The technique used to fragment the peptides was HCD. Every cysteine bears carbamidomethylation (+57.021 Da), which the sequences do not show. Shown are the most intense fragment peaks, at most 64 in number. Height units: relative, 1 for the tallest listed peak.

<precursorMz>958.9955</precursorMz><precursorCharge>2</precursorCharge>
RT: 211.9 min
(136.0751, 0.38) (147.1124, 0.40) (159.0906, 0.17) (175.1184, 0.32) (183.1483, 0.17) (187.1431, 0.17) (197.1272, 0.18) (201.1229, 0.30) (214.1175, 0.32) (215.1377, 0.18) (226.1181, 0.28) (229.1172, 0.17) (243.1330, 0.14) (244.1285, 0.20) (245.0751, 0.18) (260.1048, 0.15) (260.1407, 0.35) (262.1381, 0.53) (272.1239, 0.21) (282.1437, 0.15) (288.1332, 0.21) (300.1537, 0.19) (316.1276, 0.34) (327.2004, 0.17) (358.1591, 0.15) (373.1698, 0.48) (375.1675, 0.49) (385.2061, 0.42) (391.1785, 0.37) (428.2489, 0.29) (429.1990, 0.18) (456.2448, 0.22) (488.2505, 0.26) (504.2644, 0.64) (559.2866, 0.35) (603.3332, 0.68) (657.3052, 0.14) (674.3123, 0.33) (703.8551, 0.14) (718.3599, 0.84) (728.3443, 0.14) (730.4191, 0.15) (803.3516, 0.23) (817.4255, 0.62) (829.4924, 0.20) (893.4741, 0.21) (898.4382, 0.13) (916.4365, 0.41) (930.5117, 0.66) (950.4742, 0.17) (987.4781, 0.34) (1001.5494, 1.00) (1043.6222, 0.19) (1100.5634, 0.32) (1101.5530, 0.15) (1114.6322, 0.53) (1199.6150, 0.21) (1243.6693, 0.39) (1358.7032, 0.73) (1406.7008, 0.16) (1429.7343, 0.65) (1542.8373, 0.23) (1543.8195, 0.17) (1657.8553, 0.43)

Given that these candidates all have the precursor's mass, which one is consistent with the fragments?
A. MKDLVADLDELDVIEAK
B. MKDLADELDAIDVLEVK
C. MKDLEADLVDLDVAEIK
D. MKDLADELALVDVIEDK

MKDLADELALVDVIEDK, option D. b and y ions matched in the spectrum: 8 for A, 16 for B, 12 for C and 26 for D.

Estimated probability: 0.99
Peak annotations:
147.1124 → y(1)
201.1229 → internal DL-CO
215.1377 → internal EL-CO
229.1172 → internal DL
243.1330 → internal EL
244.1285 → y(2)-H2O
245.0751 → internal DE
260.1407 → b(2)
262.1381 → y(2)
300.1537 → internal DLA
358.1591 → internal DEL
373.1698 → y(3)-H2O
375.1675 → b(3)
391.1785 → y(3)
428.2489 → internal KDLA
429.1990 → internal LADE
488.2505 → b(4)
504.2644 → y(4)
559.2866 → b(5)
603.3332 → y(5)
674.3123 → b(6)
718.3599 → y(6)
803.3516 → b(7)
817.4255 → y(7)
893.4741 → y(16)(2+)
898.4382 → b(8)-H2O
916.4365 → b(8)
930.5117 → y(8)
950.4742 → prec-NH3(2+)
987.4781 → b(9)
1001.5494 → y(9)
1100.5634 → b(10)
1114.6322 → y(10)
1199.6150 → b(11)
1243.6693 → y(11)
1358.7032 → y(12)
1429.7343 → y(13)
1542.8373 → y(14)
1657.8553 → y(15)